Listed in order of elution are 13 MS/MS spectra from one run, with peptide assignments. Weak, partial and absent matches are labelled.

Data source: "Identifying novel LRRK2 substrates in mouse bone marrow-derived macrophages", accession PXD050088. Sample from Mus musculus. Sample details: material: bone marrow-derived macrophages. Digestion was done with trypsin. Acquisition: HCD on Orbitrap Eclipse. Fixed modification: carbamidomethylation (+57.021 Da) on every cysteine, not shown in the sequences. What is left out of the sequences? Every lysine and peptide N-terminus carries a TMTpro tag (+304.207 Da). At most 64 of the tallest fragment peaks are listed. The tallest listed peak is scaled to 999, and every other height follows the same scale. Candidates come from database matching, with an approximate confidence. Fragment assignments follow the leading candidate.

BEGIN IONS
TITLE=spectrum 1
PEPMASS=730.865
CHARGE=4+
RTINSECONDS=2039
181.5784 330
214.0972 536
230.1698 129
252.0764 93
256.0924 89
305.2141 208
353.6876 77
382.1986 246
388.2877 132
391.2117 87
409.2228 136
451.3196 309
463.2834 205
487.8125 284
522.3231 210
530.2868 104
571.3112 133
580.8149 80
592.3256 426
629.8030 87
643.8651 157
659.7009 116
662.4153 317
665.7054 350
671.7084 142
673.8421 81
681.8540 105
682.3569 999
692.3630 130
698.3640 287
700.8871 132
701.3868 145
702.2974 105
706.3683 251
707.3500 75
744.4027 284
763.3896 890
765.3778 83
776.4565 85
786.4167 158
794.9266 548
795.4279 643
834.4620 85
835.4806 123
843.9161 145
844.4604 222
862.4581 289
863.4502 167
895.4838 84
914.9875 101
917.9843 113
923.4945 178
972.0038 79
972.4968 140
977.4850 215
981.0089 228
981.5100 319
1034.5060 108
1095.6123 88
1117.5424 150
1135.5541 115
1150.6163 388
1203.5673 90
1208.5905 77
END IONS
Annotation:
y1 451.32
y5^2 487.81
y6^2 571.31
y12^2 843.92
b2 463.28
b3 592.33
b4 706.37
b5 763.39
b6 862.46
b7 977.49
b8 1034.51
b9 1135.55
y6-H3PO4^2 522.32
y9-H3PO4^2 643.87
y10-H3PO4^2 700.89
y11-H3PO4^2 744.40
y12-H3PO4^2 794.93
y15-H3PO4^2 923.49
y16-H3PO4^2 981.01
b9-H2O 1117.54
a6 834.46
cleaved tag 305.21
y10-H3PO4^2 iso1 701.39
y12-H3PO4^2 iso1 795.43
y16-H3PO4^2 iso1 981.51
Likeliest peptide: GTENGVN[+0.9840]GTVTSNGADS[+79.9663]PRNRK - highly likely

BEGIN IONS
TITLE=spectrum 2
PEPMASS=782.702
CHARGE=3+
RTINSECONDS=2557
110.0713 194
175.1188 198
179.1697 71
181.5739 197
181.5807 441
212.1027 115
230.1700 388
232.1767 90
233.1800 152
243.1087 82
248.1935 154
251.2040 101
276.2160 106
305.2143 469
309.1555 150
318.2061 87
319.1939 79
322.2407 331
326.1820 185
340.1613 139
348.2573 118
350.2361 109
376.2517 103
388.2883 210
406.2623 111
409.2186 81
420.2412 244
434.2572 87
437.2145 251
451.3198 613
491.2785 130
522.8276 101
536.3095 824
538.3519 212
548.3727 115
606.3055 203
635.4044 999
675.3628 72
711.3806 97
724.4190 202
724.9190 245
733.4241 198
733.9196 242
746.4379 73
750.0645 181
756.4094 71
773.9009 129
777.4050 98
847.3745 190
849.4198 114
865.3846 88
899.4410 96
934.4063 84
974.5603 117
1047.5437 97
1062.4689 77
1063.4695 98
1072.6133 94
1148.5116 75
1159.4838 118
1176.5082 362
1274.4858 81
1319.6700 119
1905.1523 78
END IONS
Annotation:
y1 451.32
y2 538.35
y3 635.40
y3^2 318.21
y6 974.56
y7^2 536.31
b1 420.24
b2 491.28
b3 606.31
b6 865.38
b9 1274.49
y4-NH3 746.44
b6-H2O 847.37
b7-H3PO4 934.41
b8-H3PO4 1062.47
b9-H3PO4 1176.51
internal NPP 309.16
internal QNP 340.16
internal QNPP 437.21
cleaved tag 305.21
b8-H3PO4 iso1 1063.47
Likeliest peptide: DADSGDS[+79.9663]QNPPNQPSK via the M+1 peak - about even; else DADS[+79.9663]GDSQNPPNQPSK via the M+1 peak - about even
The doubt is over which residue is modified.

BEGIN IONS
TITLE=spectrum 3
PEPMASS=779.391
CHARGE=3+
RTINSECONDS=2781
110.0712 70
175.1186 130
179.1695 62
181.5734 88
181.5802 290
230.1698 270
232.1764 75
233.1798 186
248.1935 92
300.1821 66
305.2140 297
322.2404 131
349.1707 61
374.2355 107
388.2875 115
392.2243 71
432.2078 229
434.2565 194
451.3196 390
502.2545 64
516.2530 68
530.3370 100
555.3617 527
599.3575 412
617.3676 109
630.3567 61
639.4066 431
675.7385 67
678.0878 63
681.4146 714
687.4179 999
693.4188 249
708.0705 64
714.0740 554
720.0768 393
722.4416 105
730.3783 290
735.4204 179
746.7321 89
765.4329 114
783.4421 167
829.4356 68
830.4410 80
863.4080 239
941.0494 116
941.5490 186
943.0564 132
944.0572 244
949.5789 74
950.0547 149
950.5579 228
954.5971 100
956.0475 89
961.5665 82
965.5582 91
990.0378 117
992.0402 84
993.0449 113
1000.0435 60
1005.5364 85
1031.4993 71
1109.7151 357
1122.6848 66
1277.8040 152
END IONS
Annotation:
y1 451.32
y4 1109.72
y4^2 555.36
y6 1277.80
y6^2 639.41
y8-H3PO4^2 722.44
b2-H3PO4 530.34
b3-H3PO4^2 349.17
prec-H3PO4^3 746.73
cleaved tag 305.21
Likeliest peptide: S[+79.9663]RS[+79.9663]PS[+79.9663]PAPEKK - highly likely

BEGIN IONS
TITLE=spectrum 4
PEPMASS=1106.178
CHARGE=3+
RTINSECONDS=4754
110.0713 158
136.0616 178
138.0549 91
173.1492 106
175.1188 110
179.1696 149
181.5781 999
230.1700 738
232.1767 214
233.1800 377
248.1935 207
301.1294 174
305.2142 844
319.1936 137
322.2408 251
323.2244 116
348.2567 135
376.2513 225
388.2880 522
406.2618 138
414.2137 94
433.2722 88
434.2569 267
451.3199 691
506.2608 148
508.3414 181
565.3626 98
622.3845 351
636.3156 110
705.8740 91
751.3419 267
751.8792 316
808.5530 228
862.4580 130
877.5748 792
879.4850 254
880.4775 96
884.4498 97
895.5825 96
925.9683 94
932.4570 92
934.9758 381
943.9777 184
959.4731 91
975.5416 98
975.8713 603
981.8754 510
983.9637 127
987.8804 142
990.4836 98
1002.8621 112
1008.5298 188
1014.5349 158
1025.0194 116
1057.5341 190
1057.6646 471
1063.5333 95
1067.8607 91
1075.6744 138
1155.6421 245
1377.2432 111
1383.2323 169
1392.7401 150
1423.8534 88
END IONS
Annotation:
y1 451.32
y2 508.34
y3 565.36
y4 622.38
y6 879.49
b1 376.25
b2 808.55
y6-NH3 862.46
y8-H3PO4 1063.53
b3-H3PO4 877.57
b5-H3PO4 1075.67
b5-H2O 1155.64
a1 348.26
cleaved tag 305.21
Likeliest peptide: AKS[+79.9663]PTPS[+79.9663]LS[+79.9663]PARNS[+79.9663]DQEGGGK - less likely; else AKS[+79.9663]PT[+79.9663]PSLS[+79.9663]PARNS[+79.9663]DQEGGGK - less likely; else AKSPT[+79.9663]PS[+79.9663]LS[+79.9663]PARNS[+79.9663]DQEGGGK - less likely; else AKS[+79.9663]PT[+79.9663]PS[+79.9663]LSPARNS[+79.9663]DQEGGGK - less likely
The doubt is over which residue is modified.

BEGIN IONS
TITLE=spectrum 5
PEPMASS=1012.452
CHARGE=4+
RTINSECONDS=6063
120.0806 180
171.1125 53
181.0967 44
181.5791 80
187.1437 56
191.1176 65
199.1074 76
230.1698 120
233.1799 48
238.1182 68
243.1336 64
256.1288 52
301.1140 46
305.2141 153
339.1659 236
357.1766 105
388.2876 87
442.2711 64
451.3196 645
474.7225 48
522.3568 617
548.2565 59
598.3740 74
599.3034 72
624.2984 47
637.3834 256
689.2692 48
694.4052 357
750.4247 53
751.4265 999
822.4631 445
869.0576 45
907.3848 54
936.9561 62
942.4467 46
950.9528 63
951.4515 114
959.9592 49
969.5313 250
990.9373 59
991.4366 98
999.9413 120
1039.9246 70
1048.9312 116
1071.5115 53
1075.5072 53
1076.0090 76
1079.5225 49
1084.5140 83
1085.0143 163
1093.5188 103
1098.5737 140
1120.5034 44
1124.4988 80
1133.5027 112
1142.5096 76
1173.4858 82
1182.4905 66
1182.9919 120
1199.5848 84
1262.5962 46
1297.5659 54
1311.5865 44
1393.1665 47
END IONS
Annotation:
y1 451.32
y2 522.36
y3 637.38
y4 694.41
y5 751.43
y6 822.46
y7 969.53
y8 1098.57
b1 442.27
b2 598.37
b5-H3PO4^2 474.72
b6-H3PO4^2 548.26
b8-H3PO4^2 689.27
b14-H3PO4^2 1048.93
internal TP-CO 171.11
internal TP-H2O 181.10
internal TP 199.11
internal SAP-H2O 238.12
internal LE 243.13
internal SAP 256.13
internal AGGD 301.11
internal APST 357.18
internal PTGTLE 599.30
immonium F 120.08
cleaved tag 305.21
Likeliest peptide: HRS[+79.9663]NS[+79.9663]FS[+79.9663]DEREFSAPSTPTGTLEFAGGDAK - more likely than not; else HRS[+79.9663]NS[+79.9663]FSDEREFS[+79.9663]APSTPTGTLEFAGGDAK - less likely
The doubt is over which residue is modified.

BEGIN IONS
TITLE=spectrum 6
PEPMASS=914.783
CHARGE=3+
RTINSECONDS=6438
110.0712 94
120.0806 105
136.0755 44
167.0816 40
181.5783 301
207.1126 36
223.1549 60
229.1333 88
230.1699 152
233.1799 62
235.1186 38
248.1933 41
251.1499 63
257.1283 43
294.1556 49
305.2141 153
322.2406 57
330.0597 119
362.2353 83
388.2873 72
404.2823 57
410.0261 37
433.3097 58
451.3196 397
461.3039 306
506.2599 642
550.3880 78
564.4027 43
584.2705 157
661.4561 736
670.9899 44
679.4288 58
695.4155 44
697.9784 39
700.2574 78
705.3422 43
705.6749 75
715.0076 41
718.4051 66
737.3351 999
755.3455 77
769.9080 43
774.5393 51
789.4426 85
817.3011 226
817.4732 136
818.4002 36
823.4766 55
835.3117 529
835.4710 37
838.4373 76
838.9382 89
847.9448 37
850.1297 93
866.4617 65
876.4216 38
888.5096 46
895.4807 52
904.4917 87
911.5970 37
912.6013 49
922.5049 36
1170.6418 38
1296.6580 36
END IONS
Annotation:
y1 451.32
y2 564.40
y3 661.46
y4 774.54
y5 911.60
b1 362.24
b2 461.30
b4 695.42
b6-H3PO4 835.47
a2 433.31
internal GVH 294.16
immonium H 110.07
cleaved tag 305.21
Likeliest peptide: GVPHS[+79.9663]AS[+79.9663]PVS[+79.9663]PDGVHIPLK - less likely

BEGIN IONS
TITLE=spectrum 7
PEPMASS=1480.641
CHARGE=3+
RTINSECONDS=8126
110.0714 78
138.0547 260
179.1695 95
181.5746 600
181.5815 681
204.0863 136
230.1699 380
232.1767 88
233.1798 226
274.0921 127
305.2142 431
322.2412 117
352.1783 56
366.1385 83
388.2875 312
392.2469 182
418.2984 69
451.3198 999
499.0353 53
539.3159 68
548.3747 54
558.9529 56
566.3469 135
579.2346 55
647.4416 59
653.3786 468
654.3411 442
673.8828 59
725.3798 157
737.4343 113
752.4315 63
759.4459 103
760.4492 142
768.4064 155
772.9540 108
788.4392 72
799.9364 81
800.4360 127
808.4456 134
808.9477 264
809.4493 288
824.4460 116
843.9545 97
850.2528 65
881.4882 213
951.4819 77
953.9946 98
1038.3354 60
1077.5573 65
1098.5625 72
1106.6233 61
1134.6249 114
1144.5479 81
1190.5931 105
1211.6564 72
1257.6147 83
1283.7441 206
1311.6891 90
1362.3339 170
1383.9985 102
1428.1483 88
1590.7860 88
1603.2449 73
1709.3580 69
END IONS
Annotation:
y1 451.32
y2 566.35
y3 653.38
y4 768.41
y5 881.49
y9 1311.69
b1 392.25
b2 539.32
b3 654.34
b4 725.38
b5 824.45
b8 1134.62
b12^2 808.45
b12-NH3^2 799.94
a8 1106.62
cleaved tag 305.21
b12-NH3^2 iso1 800.44
Likeliest peptide: SFDAVGPRPRLDS[+79.9663]M[+15.9949]S[+79.9663]S[+79.9663]VEEDDYDTLTDIDSDK - less likely; else SFDAVGPRPRLDSM[+15.9949]S[+79.9663]S[+79.9663]VEEDDY[+79.9663]DTLTDIDSDK - less likely; else SFDAVGPRPRLDS[+79.9663]M[+15.9949]S[+79.9663]SVEEDDY[+79.9663]DTLTDIDSDK - less likely; else SFDAVGPRPRLDS[+79.9663]M[+15.9949]SS[+79.9663]VEEDDY[+79.9663]DTLTDIDSDK - less likely
The doubt is over which residue is modified.

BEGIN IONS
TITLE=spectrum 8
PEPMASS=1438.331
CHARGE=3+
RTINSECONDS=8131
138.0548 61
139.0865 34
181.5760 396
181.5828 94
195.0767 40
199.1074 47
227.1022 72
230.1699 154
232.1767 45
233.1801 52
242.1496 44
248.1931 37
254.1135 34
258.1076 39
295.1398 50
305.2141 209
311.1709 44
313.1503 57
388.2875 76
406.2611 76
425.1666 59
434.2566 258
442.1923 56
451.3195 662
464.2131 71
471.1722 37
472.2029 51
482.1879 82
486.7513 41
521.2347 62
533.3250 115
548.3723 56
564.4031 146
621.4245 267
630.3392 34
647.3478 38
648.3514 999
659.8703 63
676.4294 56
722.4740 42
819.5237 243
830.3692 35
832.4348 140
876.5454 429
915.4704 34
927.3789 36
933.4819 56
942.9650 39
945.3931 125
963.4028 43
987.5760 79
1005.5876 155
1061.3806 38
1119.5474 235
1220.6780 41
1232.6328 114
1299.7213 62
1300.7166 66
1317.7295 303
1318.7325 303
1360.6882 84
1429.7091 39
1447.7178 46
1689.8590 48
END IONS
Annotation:
y1 451.32
y2 564.40
y3 621.42
y4 722.47
y5 819.52
y6 876.55
y7 1005.59
y9 1220.68
y10 1317.73
b1 434.26
b2 533.33
b3 648.35
b5 832.43
b6 933.48
b8 1119.55
b9 1232.63
b10 1360.69
b11 1447.72
y7-H2O 987.58
y10-H2O 1299.72
b3-H2O 630.34
b6-H2O 915.47
b11-H2O 1429.71
a1 406.26
internal PT 199.11
internal PE 227.10
internal LQ 242.15
internal QE 258.11
internal PSQ-H2O 295.14
internal PSQ 313.15
internal PSQE 442.19
internal PSTGE 472.20
cleaved tag 305.21
y10-H2O iso1 1300.72
y10 iso1 1318.73
Likeliest peptide: EVDPSTGELQSLQM[+15.9949]PES[+79.9663]EGPSS[+79.9663]LDPSQEGPTGLK via the M+2 peak - less likely; else EVDPSTGELQSLQM[+15.9949]PESEGPS[+79.9663]S[+79.9663]LDPSQEGPTGLK via the M+2 peak - less likely; else EVDPSTGELQSLQM[+15.9949]PES[+79.9663]EGPS[+79.9663]SLDPSQEGPTGLK via the M+2 peak - less likely
The doubt is over which residue is modified.

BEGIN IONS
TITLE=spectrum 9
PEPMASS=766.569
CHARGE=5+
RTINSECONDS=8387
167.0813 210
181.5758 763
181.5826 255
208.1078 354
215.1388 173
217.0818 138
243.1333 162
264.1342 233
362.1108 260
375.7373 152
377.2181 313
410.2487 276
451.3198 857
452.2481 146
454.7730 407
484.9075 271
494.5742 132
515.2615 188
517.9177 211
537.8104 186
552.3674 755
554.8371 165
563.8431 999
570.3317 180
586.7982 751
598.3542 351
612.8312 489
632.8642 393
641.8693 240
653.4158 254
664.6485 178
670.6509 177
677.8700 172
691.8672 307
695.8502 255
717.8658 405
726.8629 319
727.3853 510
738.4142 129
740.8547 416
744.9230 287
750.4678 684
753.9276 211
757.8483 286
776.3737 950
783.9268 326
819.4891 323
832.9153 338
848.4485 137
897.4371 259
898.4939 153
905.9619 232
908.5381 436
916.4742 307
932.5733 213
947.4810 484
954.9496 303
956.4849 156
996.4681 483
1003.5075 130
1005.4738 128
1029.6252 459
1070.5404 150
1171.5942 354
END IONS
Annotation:
y1 451.32
y2 552.37
y3 653.42
y4 750.47
y4^2 375.74
y8^2 612.83
b2 570.33
b9^2 740.85
b10^2 776.37
b10^3 517.92
b11^2 832.92
b12^2 897.44
b13^2 954.95
b14^2 1005.47
b14^3 670.65
y5-H3PO4 819.49
y5-H3PO4^2 410.25
y6-H3PO4 932.57
y7-H3PO4 1029.63
y8-H3PO4^2 563.84
b5-H3PO4 908.54
b5-H3PO4^2 454.77
b7-H3PO4^2 586.80
b9-H3PO4^2 691.87
b10-H3PO4^2 727.39
b11-H3PO4^2 783.93
b12-H3PO4^2 848.45
b13-H3PO4^2 905.96
b14-H3PO4^2 956.48
b14-H2O^2 996.47
b16-H3PO4^2 1070.54
internal LE-CO 215.14
internal DT 217.08
internal LE 243.13
internal PS[+79.9663]P 362.11
Likeliest peptide: HQVRT[+79.9663]PS[+79.9663]PLALEDTVELSS[+79.9663]PPLS[+79.9663]PTTK - highly likely; else HQVRT[+79.9663]PS[+79.9663]PLALEDTVELS[+79.9663]SPPLS[+79.9663]PTTK - less likely
The doubt is over which residue is modified.

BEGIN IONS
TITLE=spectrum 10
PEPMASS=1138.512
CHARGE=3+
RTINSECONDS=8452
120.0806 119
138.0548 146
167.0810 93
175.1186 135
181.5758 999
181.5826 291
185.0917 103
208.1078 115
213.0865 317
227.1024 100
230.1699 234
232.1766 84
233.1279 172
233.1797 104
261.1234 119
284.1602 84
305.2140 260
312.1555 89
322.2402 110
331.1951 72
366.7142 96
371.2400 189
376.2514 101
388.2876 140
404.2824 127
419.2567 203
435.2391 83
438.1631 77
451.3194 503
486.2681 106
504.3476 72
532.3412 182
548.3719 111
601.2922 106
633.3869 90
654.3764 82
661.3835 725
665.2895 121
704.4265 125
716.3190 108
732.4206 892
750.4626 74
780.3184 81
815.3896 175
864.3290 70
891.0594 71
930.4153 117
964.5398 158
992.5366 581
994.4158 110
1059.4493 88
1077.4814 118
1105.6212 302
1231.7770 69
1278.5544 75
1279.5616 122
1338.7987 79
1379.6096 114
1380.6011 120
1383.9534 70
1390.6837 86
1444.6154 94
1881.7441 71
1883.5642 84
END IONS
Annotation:
y1 175.12
y3 435.24
y5 665.29
y6 780.32
y8 994.42
b1 419.26
b2 532.34
b3 661.38
b4 732.42
b6 992.54
b7 1105.62
y3-CH4SO 371.24
y4-CH4SO 486.27
y5-CH4SO 601.29
y6-CH4SO 716.32
y7-CH4SO 815.39
y8-CH4SO 930.42
y9-CH4SO 1077.48
y11-CH4SO 1278.55
y12-CH4SO 1379.61
a2 504.35
a3 633.39
a4 704.43
a6 964.54
internal PDV 312.16
immonium F 120.08
cleaved tag 305.21
y11-CH4SO iso1 1279.56
y12-CH4SO iso1 1380.60
Likeliest peptide: NLEAPYIPDVSS[+79.9663]PSDTSNFDVDDDM[+15.9949]LR via the M+1 peak - less likely; else NLEAPYIPDVS[+79.9663]SPSDTSNFDVDDDM[+15.9949]LR via the M+1 peak - less likely; else NLEAPYIPDVSSPSDTS[+79.9663]NFDVDDDM[+15.9949]LR via the M+1 peak - less likely; else NLEAPYIPDVSSPS[+79.9663]DTSNFDVDDDM[+15.9949]LR via the M+1 peak - less likely
The doubt is over which residue is modified.

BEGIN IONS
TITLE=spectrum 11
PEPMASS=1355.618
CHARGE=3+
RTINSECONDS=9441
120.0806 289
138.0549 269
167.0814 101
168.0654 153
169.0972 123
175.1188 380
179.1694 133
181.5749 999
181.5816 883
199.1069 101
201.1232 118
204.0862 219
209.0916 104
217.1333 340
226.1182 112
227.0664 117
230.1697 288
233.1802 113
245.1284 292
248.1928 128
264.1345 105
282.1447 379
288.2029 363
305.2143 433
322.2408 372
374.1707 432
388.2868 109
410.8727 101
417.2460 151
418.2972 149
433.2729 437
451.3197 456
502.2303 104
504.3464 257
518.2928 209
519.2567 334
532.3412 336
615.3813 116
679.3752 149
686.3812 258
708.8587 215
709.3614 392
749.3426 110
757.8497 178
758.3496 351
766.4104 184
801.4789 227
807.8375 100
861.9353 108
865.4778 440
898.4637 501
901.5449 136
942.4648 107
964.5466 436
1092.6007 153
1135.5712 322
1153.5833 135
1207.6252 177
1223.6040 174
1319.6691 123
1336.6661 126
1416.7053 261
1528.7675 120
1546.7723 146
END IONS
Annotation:
y1 175.12
y2 288.20
y3 417.25
y4 518.29
b1 433.27
b2 532.34
b3 679.38
b4 766.41
b5 865.48
b6 964.55
b7 1092.60
b8 1207.63
b9 1336.67
y6-H3PO4 686.38
y8-H3PO4 898.46
y11-H3PO4 1153.58
y14-H3PO4^2 757.85
b3-CH4SO 615.38
b5-CH4SO 801.48
a2 504.35
internal PFE 374.17
internal PFEAG 502.23
immonium F 120.08
cleaved tag 305.21
y14-H3PO4^2 iso1 758.35
Likeliest peptide: QVM[+15.9949]SVVQDEESGLPFEAGVEPPS[+79.9663]PASPDS[+79.9663]VTELR via the M+1 peak - highly likely; else QVM[+15.9949]SVVQDEESGLPFEAGVEPPSPAS[+79.9663]PDS[+79.9663]VTELR via the M+1 peak - less likely
The doubt is over which residue is modified.

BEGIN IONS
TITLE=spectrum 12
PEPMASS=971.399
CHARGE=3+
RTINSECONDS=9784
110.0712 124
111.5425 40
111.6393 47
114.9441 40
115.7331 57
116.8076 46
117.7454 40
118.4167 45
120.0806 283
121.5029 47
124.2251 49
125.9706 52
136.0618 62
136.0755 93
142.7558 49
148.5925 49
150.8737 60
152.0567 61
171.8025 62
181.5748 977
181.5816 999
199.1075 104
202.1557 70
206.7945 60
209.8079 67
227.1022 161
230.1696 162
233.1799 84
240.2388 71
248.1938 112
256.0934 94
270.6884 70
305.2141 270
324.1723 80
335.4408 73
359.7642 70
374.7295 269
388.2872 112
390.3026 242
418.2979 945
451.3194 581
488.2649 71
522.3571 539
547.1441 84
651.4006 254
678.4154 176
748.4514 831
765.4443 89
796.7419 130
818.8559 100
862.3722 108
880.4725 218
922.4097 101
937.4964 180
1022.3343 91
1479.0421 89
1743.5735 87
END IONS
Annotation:
y1 451.32
y2 522.36
y3 651.40
y4 748.45
y4^2 374.73
b1 418.30
b3 678.42
b4 765.44
b5 880.47
b6 937.50
a1 390.30
internal PE-CO 199.11
internal PE 227.10
immonium F 120.08
immonium Y 136.08
cleaved tag 305.21
Likeliest peptide: LPYSDGYS[+79.9663]DAS[+79.9663]DDS[+79.9663]FPEAK - less likely; else LPYSDGY[+79.9663]S[+79.9663]DAS[+79.9663]DDSFPEAK - less likely; else LPYSDGY[+79.9663]SDAS[+79.9663]DDS[+79.9663]FPEAK - less likely; else LPYSDGY[+79.9663]S[+79.9663]DASDDS[+79.9663]FPEAK - less likely
The doubt is over which residue is modified.

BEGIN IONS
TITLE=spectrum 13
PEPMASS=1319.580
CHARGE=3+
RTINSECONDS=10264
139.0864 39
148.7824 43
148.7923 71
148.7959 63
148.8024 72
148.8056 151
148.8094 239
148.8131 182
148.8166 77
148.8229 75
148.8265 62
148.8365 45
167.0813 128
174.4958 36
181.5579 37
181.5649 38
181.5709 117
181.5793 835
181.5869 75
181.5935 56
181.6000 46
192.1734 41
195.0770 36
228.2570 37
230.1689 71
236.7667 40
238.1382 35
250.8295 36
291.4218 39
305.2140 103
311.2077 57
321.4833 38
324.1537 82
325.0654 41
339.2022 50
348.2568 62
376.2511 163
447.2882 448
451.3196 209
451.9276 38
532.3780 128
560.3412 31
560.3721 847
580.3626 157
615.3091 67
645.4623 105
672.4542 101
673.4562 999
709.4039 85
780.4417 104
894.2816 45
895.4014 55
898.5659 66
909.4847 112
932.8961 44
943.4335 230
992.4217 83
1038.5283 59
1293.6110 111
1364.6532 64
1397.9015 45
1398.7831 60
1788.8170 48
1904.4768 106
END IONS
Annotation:
y1 451.32
y2 580.36
y3 709.40
y4 780.44
y5 909.48
y6 1038.53
b1 376.25
b2 447.29
b3 560.37
b4 673.46
b7 898.57
b12 1398.78
y9-H3PO4 1293.61
y10-H3PO4 1364.65
y15-H3PO4^2 992.42
a1 348.26
a3 532.38
a4 645.46
internal PPE 324.15
internal IPAG 339.20
cleaved tag 305.21
Likeliest peptide: AALIPAGLSDGQFYS[+79.9663]PPES[+79.9663]EAGS[+79.9663]EEEAEEK - more likely than not; else AALIPAGLSDGQFY[+79.9663]SPPES[+79.9663]EAGS[+79.9663]EEEAEEK - less likely; else AALIPAGLSDGQFY[+79.9663]S[+79.9663]PPESEAGS[+79.9663]EEEAEEK - less likely
The doubt is over which residue is modified.